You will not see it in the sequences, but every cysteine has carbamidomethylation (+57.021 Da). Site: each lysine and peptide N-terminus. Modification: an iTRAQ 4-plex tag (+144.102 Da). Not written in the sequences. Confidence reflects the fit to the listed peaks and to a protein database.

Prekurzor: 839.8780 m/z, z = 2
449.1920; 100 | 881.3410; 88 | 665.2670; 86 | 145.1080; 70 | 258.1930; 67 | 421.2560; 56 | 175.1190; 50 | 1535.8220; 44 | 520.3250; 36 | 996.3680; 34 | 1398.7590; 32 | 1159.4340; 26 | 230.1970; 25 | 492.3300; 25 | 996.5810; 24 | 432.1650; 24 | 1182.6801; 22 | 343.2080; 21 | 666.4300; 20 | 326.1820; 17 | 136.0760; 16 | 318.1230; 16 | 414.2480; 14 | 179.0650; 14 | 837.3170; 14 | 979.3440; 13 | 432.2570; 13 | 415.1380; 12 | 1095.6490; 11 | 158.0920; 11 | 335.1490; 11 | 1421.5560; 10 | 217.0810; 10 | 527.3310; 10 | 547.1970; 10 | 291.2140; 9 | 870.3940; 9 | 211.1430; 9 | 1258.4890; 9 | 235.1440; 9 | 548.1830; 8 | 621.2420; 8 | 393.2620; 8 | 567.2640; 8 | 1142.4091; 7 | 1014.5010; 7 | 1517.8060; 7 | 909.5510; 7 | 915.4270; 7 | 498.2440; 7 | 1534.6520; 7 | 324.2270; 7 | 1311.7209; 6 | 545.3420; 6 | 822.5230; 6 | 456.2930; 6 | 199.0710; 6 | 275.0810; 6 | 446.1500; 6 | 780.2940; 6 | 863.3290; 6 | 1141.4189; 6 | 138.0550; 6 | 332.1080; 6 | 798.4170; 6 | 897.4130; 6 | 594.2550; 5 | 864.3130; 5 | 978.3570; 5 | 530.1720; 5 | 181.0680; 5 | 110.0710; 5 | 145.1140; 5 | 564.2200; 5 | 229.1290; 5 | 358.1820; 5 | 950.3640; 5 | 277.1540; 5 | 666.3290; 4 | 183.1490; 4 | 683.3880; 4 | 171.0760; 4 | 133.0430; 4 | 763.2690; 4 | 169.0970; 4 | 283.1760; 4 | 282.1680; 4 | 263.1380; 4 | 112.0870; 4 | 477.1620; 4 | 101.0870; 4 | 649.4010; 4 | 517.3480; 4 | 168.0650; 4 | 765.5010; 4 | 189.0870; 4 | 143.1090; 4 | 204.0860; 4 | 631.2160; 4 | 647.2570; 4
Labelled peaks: {"175.1190": "y1", "335.1490": "y2", "449.1920": "y3", "564.2200": "y4", "665.2670": "y5", "780.2940": "y6", "881.3410": "y7", "996.3680": "y8", "1159.4340": "y9", "1258.4890": "y10", "1421.5560": "y11", "258.1930": "b1", "421.2560": "b2", "520.3250": "b3", "683.3880": "b4", "798.4170": "b5", "158.0920": "y1-NH3", "318.1230": "y2-NH3", "432.1650": "y3-NH3", "547.1970": "y4-NH3", "647.2570": "y5-H2O", "763.2690": "y6-NH3", "863.3290": "y7-H2O", "864.3130": "y7-NH3", "978.3570": "y8-H2O", "979.3440": "y8-NH3", "1141.4189": "y9-H2O", "1142.4091": "y9-NH3", "621.2420": "y10-NH3(2+)", "230.1970": "a1", "393.2620": "a2", "492.3300": "a3", "189.0870": "internal N(+0.98)T-CO", "199.0710": "internal N(+0.98)T-H2O", "217.0810": "internal N(+0.98)T", "235.1440": "internal YV-CO", "263.1380": "internal YV", "275.0810": "internal NC", "332.1080": "internal N(+0.98)TD", "446.1500": "internal DTDN", "112.0870": "immonium R-NH3", "133.0430": "immonium C(cam)", "136.0760": "immonium Y", "145.1080": "cleaved tag"}
Interpretation: LYVYN(+0.98)TDTDNCR
Match probability: 0.99
Monoisotopic mass: 1677.7426 Da; Bond coverage: 11 of 11; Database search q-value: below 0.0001; Protein: Golgi reassembly-stacking protein 2 (Gorasp2, Q99JX3); Residues: 163-174; Neutral mass: 1677.741 Da; Order not shown by the fragments: none

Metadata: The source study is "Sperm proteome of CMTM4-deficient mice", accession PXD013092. The biological source of the sample is Mus musculus. Conditions of this sample: material: sperm; itraq mix: Cmtm4 knockout and wild type. For digestion, trypsin was used. Data acquired on Q Exactive.